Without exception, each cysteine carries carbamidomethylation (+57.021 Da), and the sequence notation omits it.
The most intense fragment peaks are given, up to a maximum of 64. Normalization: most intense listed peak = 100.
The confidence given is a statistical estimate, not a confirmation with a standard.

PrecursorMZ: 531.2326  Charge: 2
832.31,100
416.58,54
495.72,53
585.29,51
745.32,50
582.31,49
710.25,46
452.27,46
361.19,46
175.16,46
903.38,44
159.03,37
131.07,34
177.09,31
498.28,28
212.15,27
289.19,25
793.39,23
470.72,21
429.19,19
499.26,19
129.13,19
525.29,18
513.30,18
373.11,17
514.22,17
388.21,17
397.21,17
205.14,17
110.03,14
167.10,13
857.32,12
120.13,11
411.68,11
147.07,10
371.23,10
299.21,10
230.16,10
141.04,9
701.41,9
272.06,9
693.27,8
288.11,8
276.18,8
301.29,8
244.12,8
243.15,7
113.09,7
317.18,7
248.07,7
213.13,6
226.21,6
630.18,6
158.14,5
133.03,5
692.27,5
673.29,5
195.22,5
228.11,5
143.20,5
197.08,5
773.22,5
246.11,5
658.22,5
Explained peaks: 175.16 [y1] | 361.19 [y2] | 498.28 [y3] | 585.29 [y4] | 745.32 [y5] | 373.11 [y5++] | 832.31 [y6] | 416.58 [y6++] | 903.38 [y7] | 452.27 [y7++] | 495.72 [y8++] | 230.16 [b3] | 317.18 [b4] | 701.41 [b7] | 158.14 [y1-NH3] | 141.04 [b2-H2O] | 212.15 [b3-H2O] | 299.21 [b4-H2O] | 131.07 [a2] | 289.19 [a4] | 673.29 [a7] | 110.03 [imm H]
Matches:
#1 ASASCSHWR (0.99)
Modifications: only the fixed ones; Chemical formula: C43H64N16O14S; Calculated mass: 1060.4509 Da; Bond coverage: 8 of 8; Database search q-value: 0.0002; Neutral mass: 1060.451 Da; Order not shown by the fragments: none

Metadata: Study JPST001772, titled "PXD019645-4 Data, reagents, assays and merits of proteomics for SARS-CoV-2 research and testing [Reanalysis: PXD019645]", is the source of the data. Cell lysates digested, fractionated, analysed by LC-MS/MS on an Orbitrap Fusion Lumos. Proteolysis: trypsin. Acquisition was done on Orbitrap Fusion Lumos. Low-resolution MS/MS; allow 0.5 m/z on fragment masses.